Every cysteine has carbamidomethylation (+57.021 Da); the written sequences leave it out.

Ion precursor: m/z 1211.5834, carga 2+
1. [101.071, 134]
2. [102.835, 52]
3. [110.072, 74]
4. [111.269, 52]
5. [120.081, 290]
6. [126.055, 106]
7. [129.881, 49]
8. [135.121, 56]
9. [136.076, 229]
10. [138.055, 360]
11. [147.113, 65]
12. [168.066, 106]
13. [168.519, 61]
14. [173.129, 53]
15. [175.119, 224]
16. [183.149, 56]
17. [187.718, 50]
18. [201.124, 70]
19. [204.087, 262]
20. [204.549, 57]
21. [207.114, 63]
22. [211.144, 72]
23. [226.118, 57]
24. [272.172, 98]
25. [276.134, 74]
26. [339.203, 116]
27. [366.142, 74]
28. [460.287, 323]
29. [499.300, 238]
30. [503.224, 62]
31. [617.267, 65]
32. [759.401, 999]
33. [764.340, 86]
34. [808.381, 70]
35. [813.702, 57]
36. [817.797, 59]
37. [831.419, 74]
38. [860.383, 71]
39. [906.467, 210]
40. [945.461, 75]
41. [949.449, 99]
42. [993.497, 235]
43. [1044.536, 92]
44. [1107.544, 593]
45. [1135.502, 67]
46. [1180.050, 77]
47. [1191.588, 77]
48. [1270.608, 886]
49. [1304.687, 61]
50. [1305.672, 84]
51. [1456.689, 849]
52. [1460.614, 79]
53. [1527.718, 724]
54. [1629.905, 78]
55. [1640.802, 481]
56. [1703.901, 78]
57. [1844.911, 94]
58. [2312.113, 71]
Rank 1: SFQNTGFLAWYNSFPSDATLR, confident, 99%
Backbone bonds with an ion: 11 of 20 | Protein match: Scavenger receptor cysteine-rich domain-containing protein DMBT1 (DMBT1, Q9UGM3) | Residues: 1864-1884 | Species: Homo sapiens | Measured neutral mass: 2421.152 Da
Ions assigned: 101.071 Q immonium; 120.081 F immonium; 136.076 Y immonium; 175.119 y1; 207.114 a2; 276.134 int(FQ); 460.287 y4; 617.267 b6-H2O; 759.401 y7; 764.340 b7-H2O; 906.467 y8; 949.449 b9-NH3; 993.497 y9; 1107.544 y10; 1270.608 y11; 1456.689 y12; 1527.718 y13; 1640.802 y14; 1844.911 y16

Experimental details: Sample source (organism): Homo sapiens. Precursors were fragmented using HCD.